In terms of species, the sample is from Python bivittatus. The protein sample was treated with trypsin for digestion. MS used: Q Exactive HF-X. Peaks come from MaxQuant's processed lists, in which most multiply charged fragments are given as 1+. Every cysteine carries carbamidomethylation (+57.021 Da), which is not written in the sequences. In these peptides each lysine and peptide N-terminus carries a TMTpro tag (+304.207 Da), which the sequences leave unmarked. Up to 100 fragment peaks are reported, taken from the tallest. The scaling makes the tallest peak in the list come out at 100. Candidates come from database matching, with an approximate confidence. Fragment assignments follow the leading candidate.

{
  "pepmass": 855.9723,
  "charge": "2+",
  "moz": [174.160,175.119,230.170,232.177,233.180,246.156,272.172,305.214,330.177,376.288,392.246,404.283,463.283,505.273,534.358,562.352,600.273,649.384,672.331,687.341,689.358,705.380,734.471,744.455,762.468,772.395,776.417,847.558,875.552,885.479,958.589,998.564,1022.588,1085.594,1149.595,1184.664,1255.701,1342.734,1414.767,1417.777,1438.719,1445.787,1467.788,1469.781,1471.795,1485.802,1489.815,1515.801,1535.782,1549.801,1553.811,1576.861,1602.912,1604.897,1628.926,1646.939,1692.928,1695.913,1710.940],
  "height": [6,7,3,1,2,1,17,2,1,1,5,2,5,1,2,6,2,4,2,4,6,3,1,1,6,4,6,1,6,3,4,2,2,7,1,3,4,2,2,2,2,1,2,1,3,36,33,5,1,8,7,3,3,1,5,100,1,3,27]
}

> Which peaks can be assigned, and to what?
- 175.119: y1
- 246.156: y2
- 305.214: intact tag
- 330.177: y3-NH3
- 392.246: b1
- 463.283: b2
- 505.273: y5
- 534.358: a3
- 562.352: b3
- 649.384: b4
- 672.331: y7-NH3
- 689.358: y7
- 734.471: a5
- 744.455: b5-H2O
- 762.468: b5
- 772.395: y8-CH4SO
- 847.558: a6
- 875.552: b6
- 885.479: y9-CH4SO
- 958.589: b7-CH4SO
- 998.564: y10-CH4SO
- 1022.588: b7
- 1085.594: y11-CH4SO
- 1149.595: y11
- 1184.664: y12-CH4SO
- 1255.701: y13-CH4SO
- 1710.940: prec

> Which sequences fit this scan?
{"SAVSLLM[Oxidation]PSGTTAR": 0.99}

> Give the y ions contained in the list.
y1, y2, y5, y7 and y11.